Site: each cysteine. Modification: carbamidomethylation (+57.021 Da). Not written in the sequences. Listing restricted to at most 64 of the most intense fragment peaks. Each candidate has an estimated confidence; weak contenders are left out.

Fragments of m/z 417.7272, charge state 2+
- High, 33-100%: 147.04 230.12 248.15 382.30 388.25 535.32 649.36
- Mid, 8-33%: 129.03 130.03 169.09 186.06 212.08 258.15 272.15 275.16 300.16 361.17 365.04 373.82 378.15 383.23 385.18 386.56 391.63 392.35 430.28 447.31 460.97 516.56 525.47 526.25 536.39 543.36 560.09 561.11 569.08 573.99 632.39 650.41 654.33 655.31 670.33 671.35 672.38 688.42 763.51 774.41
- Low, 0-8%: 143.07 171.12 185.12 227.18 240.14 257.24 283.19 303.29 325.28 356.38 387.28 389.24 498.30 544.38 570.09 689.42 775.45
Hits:
- ANNFLQK 0.99
Formula: C37H59N11O11
Calculated mass: 833.4396 Da
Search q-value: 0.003
Protein's organism: Mesomycoplasma hyopneumoniae
Measured neutral mass: 833.440 Da
Cleavage: one end was not made by the enzyme
Stretches of unproven order: none
Interpreted peaks: 147.04 is y1; 169.09 is b2-17; 186.06 is b2; 257.24 is y2-18; 258.15 is y2-17; 272.15 is a3; 275.16 is y2; 283.19 is b3-17; 300.16 is b3; 325.28 is y5^2; 382.30 is y6^2; 388.25 is y3; 389.24 is y3 iso1; 447.31 is b4; 535.32 is y4; 536.39 is y4 iso1; 649.36 is y5; 650.41 is y5 iso1; 670.33 is b6-18; 671.35 is b6-17; 672.38 is b6-17 iso1; 688.42 is b6; 689.42 is b6 iso1; 763.51 is y6

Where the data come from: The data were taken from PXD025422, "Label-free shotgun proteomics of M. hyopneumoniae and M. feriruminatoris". Organisms in this study: Mesomycoplasma hyopneumoniae 232 and Mycoplasma feriruminatoris. enzyme=trypsin. The mass spectrometer used was LTQ Orbitrap Velos, with CID as the fragmentation method. Fragment tolerance: 0.5 m/z.